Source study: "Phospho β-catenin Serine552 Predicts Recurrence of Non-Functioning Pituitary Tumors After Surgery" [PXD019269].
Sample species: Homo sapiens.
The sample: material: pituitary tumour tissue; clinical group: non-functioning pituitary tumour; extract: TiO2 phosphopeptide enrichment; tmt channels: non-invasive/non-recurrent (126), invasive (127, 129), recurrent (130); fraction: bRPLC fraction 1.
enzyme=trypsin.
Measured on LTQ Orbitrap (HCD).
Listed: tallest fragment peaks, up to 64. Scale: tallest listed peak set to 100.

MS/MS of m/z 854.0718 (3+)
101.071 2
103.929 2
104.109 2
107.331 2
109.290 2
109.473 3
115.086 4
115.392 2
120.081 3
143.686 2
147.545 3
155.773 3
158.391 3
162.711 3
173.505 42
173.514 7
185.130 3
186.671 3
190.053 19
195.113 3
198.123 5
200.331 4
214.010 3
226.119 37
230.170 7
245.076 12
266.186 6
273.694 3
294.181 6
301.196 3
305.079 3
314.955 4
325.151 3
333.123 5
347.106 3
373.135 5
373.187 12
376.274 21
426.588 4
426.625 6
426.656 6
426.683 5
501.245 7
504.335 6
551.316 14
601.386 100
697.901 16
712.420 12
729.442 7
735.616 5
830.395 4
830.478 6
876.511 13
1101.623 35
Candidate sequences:
1. [+42.0106]-M[+15.9949]DEQSQGM[+15.9949]QGPPVPQFQPQK[+229.1629] (0.90)
Formula: C106[13C]4H171N28[15N]O37S2
Mass error: -0.0 ppm
Matched intensity: 71%
Cleavages seen: 9 of 19
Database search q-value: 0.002
From protein: Serine/threonine-protein kinase Nek7 (NEK7, Q8TDX7)
Position in protein: 1-20
Protein's organism: Homo sapiens
Precursor neutral mass: 2559.194 Da
Order not fixed by the main ion series: E3-G10, P11-V13, P14-Q15
Peak assignments: imm(Q) 101.071, imm(F) 120.081, b1 190.053, internal PP 195.113, internal PQ-CO 198.123, internal PQ 226.119, cleaved tag 230.170, internal DE 245.076, internal PPV 294.181, y3^2 301.196, b2 305.079, internal QGM[+15.9949] 333.123, internal DEQ 373.135, internal PQF 373.187, y1 376.274, internal PQFQ 501.245, y2 504.335, y7^2 551.316, y3 601.386, y10^2 697.901, y4-NH3 712.420, y4 729.442, y5 876.511, y7 1101.623